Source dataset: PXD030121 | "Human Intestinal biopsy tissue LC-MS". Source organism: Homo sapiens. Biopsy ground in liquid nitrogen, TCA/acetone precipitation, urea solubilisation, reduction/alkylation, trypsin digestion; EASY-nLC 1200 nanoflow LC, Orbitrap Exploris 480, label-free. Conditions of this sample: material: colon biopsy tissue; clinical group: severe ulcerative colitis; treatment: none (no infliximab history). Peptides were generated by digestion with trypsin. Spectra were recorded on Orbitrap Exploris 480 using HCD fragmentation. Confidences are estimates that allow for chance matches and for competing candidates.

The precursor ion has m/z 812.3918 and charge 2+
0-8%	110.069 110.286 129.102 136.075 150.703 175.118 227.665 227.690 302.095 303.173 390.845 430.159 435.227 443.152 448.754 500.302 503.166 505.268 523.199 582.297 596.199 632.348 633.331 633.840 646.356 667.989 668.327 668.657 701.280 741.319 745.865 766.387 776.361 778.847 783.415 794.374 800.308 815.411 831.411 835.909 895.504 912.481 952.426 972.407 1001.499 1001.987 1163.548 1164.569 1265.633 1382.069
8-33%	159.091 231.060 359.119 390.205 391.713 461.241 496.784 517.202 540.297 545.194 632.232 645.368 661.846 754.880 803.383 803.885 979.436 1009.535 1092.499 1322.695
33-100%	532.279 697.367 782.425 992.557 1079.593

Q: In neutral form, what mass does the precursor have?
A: Neutral mass: 1622.769 Da; formula: (m/z − 1.00728) × 2.

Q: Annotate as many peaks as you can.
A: y1 +R 175.118 | y3 +AG 303.173 | y4 +S 390.205 | y5 +A 461.241 | y6 +A 532.279 | y7 +I 645.368 | y8 +H 782.425 | y8^2 391.713 | y9 +L 895.504 | y10 +P 992.557 | y10^2 496.784 | y11 +S 1079.593 | y11^2 540.297 | y12^2 +W 633.331 | y13 +G 1322.695 | y13^2 661.846 | y14^2 +A 697.367 | y15^2 +D 754.880 | b2 +DD 231.060 | b3 +A 302.095 | b4 +G 359.119 | b5 +W 545.194 | b6 +S 632.232 | b9 +PLH 979.436 | b10 +I 1092.499 | b11 +A 1163.548 | y15-18^2 745.865 | a5 517.202 | prec-18^2 803.383 | prec-17^2 803.885 | imm(H) 110.069 | imm(W) 159.091

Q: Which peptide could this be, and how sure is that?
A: DDAGWSPLHIAASAGR
Probability correct: 0.99

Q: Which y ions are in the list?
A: y1, y3, y4, y5, y6, y7, y8, y9, y10, y11, y12, y13, y14 and y15.

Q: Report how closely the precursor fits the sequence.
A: Calculation gives m/z 812.3973, hence an error of -6.8 ppm.